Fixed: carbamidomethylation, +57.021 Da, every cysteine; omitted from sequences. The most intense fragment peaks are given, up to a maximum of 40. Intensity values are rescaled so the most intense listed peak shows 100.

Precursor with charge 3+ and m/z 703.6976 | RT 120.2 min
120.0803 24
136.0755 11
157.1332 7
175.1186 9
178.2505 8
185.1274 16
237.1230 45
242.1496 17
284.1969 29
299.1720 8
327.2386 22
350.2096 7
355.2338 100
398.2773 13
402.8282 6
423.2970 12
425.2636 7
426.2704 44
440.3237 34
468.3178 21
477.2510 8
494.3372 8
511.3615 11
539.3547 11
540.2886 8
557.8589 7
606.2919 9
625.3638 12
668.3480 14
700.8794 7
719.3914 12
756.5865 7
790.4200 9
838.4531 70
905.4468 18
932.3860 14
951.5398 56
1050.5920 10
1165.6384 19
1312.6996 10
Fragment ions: y(1)+ = 175.1186, y(3)+ = 425.2636, y(4)+ = 540.2886, y(5)+ = 668.3480, y(7)+ = 838.4531, y(8)+ = 951.5398, y(9)+ = 1050.5920, y(10)+ = 1165.6384, y(11)+ = 1312.6996, a(2)+ = 237.1230, internal-LGL = 284.1969, internal-QGI = 299.1720, imm F = 120.0803, imm Y = 136.0755
Ranking:
#1 TYQGIFSFDVLGLQDIHR: 0.99
Modifications: none; Monoisotopic mass: 2108.0691 Da; Error: +0.9 ppm; Backbone bonds with an ion: 9 of 17; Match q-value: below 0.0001; Observed mass: 2108.071 Da

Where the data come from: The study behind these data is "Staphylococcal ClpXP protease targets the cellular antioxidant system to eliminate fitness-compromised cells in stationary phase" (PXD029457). The specimen is from Staphylococcus aureus. Digest: trypsin. The data come from Orbitrap Fusion Lumos.